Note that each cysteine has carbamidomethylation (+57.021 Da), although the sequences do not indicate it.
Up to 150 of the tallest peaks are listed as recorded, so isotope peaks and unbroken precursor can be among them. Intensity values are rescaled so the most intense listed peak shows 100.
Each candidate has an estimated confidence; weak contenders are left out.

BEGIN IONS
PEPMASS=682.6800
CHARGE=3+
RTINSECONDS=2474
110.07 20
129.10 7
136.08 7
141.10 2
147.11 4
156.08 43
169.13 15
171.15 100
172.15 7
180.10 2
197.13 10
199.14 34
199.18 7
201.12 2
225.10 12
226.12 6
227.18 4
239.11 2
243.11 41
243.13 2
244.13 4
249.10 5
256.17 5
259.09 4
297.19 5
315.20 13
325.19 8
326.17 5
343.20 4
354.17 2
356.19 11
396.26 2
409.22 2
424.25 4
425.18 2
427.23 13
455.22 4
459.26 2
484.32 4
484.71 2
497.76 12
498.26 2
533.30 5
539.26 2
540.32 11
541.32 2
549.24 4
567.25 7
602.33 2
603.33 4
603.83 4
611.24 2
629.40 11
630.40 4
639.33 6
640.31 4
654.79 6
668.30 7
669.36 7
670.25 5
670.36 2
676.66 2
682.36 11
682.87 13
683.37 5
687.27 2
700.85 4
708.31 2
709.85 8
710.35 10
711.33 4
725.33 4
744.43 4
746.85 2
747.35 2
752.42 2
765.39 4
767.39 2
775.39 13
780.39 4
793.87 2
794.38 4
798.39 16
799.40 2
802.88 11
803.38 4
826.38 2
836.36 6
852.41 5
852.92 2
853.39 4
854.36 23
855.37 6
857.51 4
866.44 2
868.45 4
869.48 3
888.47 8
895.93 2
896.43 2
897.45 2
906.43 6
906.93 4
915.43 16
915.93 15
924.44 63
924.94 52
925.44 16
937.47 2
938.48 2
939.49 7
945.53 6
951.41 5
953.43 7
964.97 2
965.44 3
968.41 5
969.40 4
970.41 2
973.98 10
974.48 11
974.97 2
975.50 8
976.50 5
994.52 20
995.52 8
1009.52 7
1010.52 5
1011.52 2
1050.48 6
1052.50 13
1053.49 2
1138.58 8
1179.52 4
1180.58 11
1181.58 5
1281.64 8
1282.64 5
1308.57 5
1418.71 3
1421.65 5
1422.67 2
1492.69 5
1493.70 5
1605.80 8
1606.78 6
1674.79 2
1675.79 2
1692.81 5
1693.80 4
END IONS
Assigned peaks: 156.08 y1 +H, 243.11 y2 +S, 356.19 y3 +L, 427.23 y4 +A, 540.32 y5 +L, 669.36 y6 +E, 798.39 y7 +E, 994.52 y9 +PV, 497.76 y9++, 1180.58 y11 +GE, 1281.64 y12 +T, 1418.71 y13 +H, 709.85 y13++, 802.88 y15++ +GQ(deam), 852.41 y16++ +V, 895.93 y17++ +S, 924.44 y18++ +G, 973.98 y19++ +V, 199.14 b2 +VV, 256.17 b3 +G, 343.20 b4 +S, 765.39 b8, 866.44 b9 +T, 1052.50 b11 +GE, 225.10 y2-H2O, 409.22 y4-H2O, 326.17 y6-H2O++, 780.39 y7-H2O, 700.85 y13-H2O++, 793.87 y15-H2O++, 915.43 y18-H2O++, 964.97 y19-H2O++, 325.19 b4-H2O, 424.25 b5-H2O, 906.43 b10-NH3, 937.47 b19-NH3++, 171.15 a2, 315.20 a4, 676.66 parent-H2O+++, 169.13 int PV-CO, 197.13 int PV, 201.12 int LS, 226.12 int VGS-H2O, 239.11 int HT, 243.13 int EL, 244.13 int VGS, 259.09 int EE, 425.18 int GQ(deam)HT, 455.22 int EPVE, 639.33 int PVEELA, 110.07 H immonium, 172.15 a2 13C, 498.26 y9++ 13C, 541.32 y5 13C, 710.35 y13++ 13C, 799.40 y7 13C, 803.38 y15++ 13C, 852.92 y16++ 13C, 896.43 y17++ 13C, 915.93 y18-H2O++ 13C, 924.94 y18++ 13C, 925.44 y18++ 13C2, 974.48 y19++ 13C, 995.52 y9 13C, 1181.58 y11 13C, 1282.64 y12 13C
Candidate sequences:
* VVGSVGQ(deam)HTGEPVEELALSH 90%
Modified residues: deamidation on Q7
Precursor mass error: +5.7 ppm
Share of listed intensity explained: 66%
Bond coverage: 16 of 19
Taxon: Homo sapiens
Measured neutral mass: 2045.018 Da
Order not shown by the fragments: G6-Q7, G10-E11, P12-V13

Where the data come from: Sample: Homo sapiens. The data were collected using HCD fragmentation.